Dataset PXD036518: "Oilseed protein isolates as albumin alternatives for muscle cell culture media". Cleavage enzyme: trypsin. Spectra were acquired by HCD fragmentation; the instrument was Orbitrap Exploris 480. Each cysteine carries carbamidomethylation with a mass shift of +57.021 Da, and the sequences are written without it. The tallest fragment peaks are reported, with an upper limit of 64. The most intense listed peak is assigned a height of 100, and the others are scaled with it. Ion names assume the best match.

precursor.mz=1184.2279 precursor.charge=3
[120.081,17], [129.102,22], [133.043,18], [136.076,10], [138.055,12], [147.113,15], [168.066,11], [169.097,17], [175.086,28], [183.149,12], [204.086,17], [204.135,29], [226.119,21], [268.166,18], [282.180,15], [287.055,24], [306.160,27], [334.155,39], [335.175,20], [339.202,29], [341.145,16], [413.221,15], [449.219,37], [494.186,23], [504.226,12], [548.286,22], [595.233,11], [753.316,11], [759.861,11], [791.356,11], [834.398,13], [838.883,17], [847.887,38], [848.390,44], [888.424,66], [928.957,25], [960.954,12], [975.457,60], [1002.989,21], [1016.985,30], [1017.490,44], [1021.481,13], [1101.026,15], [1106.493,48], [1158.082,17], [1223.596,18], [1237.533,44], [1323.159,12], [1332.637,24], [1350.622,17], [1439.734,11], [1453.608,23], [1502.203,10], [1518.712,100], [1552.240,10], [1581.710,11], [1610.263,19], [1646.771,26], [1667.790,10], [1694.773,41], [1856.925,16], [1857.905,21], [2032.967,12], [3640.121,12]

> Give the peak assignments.
  147.11 y1+
  204.14 y2+
  335.18 y3+
  449.22 y4+
  548.29 y5+
  888.42 y8+
  975.46 y9+
  1106.49 y10+
  1237.53 y11+
  1350.62 y12+
  1518.71 y14+
  759.86 y14++
  1646.77 y16+
  928.96 y18++
  334.16 b2+
  494.19 b3+
  595.23 b4+
  1453.61 b11+
  1694.77 b13+
  847.89 b13++
  2032.97 b17+
  1016.99 b17++
  1101.03 b19++
  1502.20 b26++
  129.10 y1-H2O+
  838.88 b13-H2O++
  306.16 a2+
  169.10 internal AP
  226.12 internal PQ
  268.17 internal PLG
  282.18 internal PAL
  339.20 internal PLGA
  341.15 internal PQD
  413.22 internal PALM
  120.08 imm. F
  133.04 imm. C(cam)
  848.39 b13++ iso1
  1017.49 b17++ iso1

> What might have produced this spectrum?
FWCTWQTDRGDKLPLGAPALMMSPQDVNMGK
Match confidence: 0.99

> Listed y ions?
y1, y2, y3, y4, y5, y8, y9, y10, y11, y12, y14, y16 and y18.

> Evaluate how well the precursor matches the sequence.
The calculated m/z is 1184.2295, so the error is -1.3 ppm.